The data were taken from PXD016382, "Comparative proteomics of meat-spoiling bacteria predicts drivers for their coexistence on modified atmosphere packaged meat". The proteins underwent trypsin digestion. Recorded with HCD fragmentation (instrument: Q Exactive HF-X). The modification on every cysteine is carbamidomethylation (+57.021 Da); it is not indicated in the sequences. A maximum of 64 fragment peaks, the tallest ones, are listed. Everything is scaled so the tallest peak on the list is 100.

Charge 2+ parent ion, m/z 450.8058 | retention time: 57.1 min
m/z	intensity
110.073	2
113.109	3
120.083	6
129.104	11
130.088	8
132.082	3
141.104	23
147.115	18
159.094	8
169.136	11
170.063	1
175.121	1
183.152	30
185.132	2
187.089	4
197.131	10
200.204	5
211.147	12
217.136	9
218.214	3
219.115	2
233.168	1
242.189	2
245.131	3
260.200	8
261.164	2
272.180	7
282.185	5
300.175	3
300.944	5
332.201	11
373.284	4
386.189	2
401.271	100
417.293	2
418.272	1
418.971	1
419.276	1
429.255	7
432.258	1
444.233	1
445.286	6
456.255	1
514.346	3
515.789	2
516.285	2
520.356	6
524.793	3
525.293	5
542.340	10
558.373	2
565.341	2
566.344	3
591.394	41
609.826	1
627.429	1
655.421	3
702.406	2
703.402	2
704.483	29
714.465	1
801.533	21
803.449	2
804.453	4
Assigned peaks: 120.083 is immonium F, 129.104 is y1-H2O, 130.088 is y1-NH3, 147.115 is y1, 169.136 is a2, 183.152 is internal-PI-CO, 185.132 is internal-IA, 197.131 is b2, 211.147 is internal-PI, 219.115 is internal-AF, 233.168 is internal-FL-CO, 242.189 is y2-H2O, 260.200 is y2, 261.164 is internal-FL, 282.185 is internal-PIA, 332.201 is internal-IAF, 373.284 is y3, 401.271 is y7++, 429.255 is internal-PIAF, 445.286 is internal-IAFL, 520.356 is y4, 542.340 is internal-PIAFL, 591.394 is y5, 704.483 is y6, 801.533 is y7
Ranking:
- VPIAFLLK 99%
Chemical formula: C46H77N9O9 | Calculated mass: 899.5844 Da | Precursor mass error: +14.0 ppm | Explained intensity: 74% | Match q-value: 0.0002 | Order not shown by the fragments: none
Probable second peptide in the scan: IWPFTHFGTLK (3+), giving 300.175 is b2, 418.272 is y4, 565.341 is y5, 702.406 is y6, 803.449 is y7